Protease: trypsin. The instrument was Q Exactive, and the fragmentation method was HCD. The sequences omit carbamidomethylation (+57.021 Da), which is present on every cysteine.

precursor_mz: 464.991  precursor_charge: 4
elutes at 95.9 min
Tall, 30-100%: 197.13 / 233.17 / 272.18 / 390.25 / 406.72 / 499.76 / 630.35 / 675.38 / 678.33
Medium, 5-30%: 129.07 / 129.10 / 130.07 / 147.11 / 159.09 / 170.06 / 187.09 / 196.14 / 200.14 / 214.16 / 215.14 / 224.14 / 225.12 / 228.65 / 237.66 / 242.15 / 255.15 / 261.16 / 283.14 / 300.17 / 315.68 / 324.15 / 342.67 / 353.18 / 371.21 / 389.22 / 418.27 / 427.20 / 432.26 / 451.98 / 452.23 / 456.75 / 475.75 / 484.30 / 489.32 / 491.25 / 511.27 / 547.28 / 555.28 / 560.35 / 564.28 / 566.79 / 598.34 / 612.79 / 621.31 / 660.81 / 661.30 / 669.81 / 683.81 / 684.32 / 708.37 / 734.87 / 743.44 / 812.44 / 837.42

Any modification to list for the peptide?
No.

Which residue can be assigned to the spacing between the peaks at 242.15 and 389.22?
Observed difference: 147.07. Matching residue: phenylalanine (F). Residue mass: 147.07.

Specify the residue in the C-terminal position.
K, that is, lysine.

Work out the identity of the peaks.
y1 +K 147.11; y3 +SR 390.25; y4 +V 489.32; y5 +A 560.35; y6 +D 675.38; y7 +H 812.44; y7²⁺ 406.72; y8²⁺ +W 499.76; y9²⁺ +E 564.28; y10²⁺ +N 621.31; y11²⁺ +N 678.33; y12²⁺ +I 734.87; b2 +QI 242.15; b3 +F 389.22; y1-H2O 129.10; y8-NH3²⁺ 491.25; y9-H2O²⁺ 555.28; y10-NH3²⁺ 612.79; y11-NH3²⁺ 669.81; b2-H2O 224.14; b2-NH3 225.12; b3-H2O 371.21; b4-H2O 484.30; b5-H2O 598.34; a2 214.16; int(IF-CO) 233.17; int(IF) 261.16; int(WH) 324.15; imm. W 159.09

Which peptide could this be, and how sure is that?
QIFINNEWHDAVSRK
P(correct): 99%
Other contenders: none found

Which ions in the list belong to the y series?
y1, y3, y4, y5, y6, y7, y8, y9, y10, y11 and y12.

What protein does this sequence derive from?
Aldehyde dehydrogenase, mitochondrial (Aldh2, P47738), residues 40 to 54.

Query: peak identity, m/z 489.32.
m/z 489.32 is due to y4, that is, the last 4 residues (VSRK), charge 1+.

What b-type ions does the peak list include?
b2 and b3.